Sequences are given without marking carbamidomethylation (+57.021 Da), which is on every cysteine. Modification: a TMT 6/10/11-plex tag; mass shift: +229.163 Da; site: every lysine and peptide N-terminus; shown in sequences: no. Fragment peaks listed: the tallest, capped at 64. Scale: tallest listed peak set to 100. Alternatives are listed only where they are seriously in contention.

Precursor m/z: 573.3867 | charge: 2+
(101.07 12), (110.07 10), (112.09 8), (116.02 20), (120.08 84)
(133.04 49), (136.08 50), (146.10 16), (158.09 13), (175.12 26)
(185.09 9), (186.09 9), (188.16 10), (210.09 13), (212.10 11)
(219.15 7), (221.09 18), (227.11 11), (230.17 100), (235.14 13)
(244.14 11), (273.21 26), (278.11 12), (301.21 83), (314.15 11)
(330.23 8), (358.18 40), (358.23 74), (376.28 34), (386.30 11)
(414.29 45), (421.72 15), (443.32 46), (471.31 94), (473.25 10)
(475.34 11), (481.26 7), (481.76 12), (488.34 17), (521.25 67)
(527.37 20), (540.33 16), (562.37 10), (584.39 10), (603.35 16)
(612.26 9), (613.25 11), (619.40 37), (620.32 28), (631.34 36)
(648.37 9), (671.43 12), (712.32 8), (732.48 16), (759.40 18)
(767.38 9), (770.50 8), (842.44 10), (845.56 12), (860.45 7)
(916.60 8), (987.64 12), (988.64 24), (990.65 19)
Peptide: ALLGSVK
Certainty: 99%
Modified residues: only the fixed ones; Calculated monoisotopic mass: 1144.7585 Da; Error: +0.3 ppm; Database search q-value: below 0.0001; From protein: 116 kDa U5 small nuclear ribonucleoprotein component (Eftud2, O08810); Location: 756-762; Precursor neutral mass: 1144.759 Da
Identified fragments:
(101.07 12) = unassigned, (110.07 10) = unassigned, (112.09 8) = unassigned, (116.02 20) = unassigned, (120.08 84) = unassigned
(133.04 49) = unassigned, (136.08 50) = unassigned, (146.10 16) = unassigned, (158.09 13) = unassigned, (175.12 26) = unassigned
(185.09 9) = unassigned, (186.09 9) = unassigned, (188.16 10) = unassigned, (210.09 13) = unassigned, (212.10 11) = unassigned
(219.15 7) = unassigned, (221.09 18) = unassigned, (227.11 11) = unassigned, (230.17 100) = tag ion, (235.14 13) = unassigned
(244.14 11) = unassigned, (273.21 26) = a1, (278.11 12) = unassigned, (301.21 83) = b1, (314.15 11) = unassigned
(330.23 8) = unassigned, (358.18 40) = unassigned, (358.23 74) = y5-NH3^2+, (376.28 34) = y1, (386.30 11) = a2
(414.29 45) = b2, (421.72 15) = unassigned, (443.32 46) = unassigned, (471.31 94) = unassigned, (473.25 10) = unassigned
(475.34 11) = y2, (481.26 7) = unassigned, (481.76 12) = unassigned, (488.34 17) = unassigned, (521.25 67) = unassigned
(527.37 20) = b3, (540.33 16) = unassigned, (562.37 10) = y3, (584.39 10) = b4, (603.35 16) = unassigned
(612.26 9) = unassigned, (613.25 11) = unassigned, (619.40 37) = y4, (620.32 28) = unassigned, (631.34 36) = unassigned
(648.37 9) = unassigned, (671.43 12) = b5, (712.32 8) = unassigned, (732.48 16) = y5, (759.40 18) = unassigned
(767.38 9) = unassigned, (770.50 8) = b6, (842.44 10) = unassigned, (845.56 12) = y6, (860.45 7) = unassigned
(916.60 8) = unassigned, (987.64 12) = unassigned, (988.64 24) = unassigned, (990.65 19) = unassigned

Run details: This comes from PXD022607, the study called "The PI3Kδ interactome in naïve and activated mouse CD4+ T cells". Material from Mus musculus was analysed. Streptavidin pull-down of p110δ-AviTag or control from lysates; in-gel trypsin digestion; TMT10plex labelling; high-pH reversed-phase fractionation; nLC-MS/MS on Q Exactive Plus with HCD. Conditions of this sample: material: CD4+ T cell blasts; extract: streptavidin affinity purification; mixed: p110δ-AviTag vs control pull-down, unstimulated vs TCR-stimulated. The protease used was trypsin. These are HCD spectra acquired on Q Exactive Plus.